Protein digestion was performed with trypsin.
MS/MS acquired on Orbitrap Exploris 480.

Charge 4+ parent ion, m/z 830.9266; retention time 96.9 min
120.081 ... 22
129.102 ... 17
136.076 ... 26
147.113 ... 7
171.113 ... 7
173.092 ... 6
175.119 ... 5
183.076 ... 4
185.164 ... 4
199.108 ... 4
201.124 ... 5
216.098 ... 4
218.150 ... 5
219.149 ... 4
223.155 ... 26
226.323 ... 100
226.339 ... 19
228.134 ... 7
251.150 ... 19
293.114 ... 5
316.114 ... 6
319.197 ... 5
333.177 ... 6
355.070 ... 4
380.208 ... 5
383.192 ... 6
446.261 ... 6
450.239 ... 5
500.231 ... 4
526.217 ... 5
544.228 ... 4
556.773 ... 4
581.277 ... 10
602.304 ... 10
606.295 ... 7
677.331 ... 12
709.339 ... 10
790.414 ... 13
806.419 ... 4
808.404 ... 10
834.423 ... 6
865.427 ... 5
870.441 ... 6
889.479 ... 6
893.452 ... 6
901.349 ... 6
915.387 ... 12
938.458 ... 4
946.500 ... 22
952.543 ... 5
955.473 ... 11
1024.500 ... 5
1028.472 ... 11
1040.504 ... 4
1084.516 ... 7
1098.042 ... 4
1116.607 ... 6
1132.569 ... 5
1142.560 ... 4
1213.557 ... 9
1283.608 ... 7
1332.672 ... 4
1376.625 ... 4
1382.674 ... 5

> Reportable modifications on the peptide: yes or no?
Yep: carbamidomethylation on C27.

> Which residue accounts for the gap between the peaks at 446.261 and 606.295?
The distance between the peaks is 160.034, which fits the residue mass of cysteine (C) with carbamidomethylation, 160.031.

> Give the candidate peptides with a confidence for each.
HIFGESDELIGQKVNHALSEGLGVIAC(+57.02)IGEK (confidence 99%)

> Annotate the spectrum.
120.08 Imm-F | 129.10 y1-H2O | 147.11 y1 | 223.16 a2 | 228.13 int(GLG) | 251.15 b2 | 333.18 y3 | 380.21 b3-H2O | 446.26 y4 | 602.30 b16 3+ | 606.30 y5 | 677.33 y6 | 790.41 y7 | 834.42 b15 2+ | 889.48 y8 | 915.39 b8 | 938.46 b17 2+ | 946.50 y9 | 1028.47 b9 | 1116.61 y11 | 1332.67 y13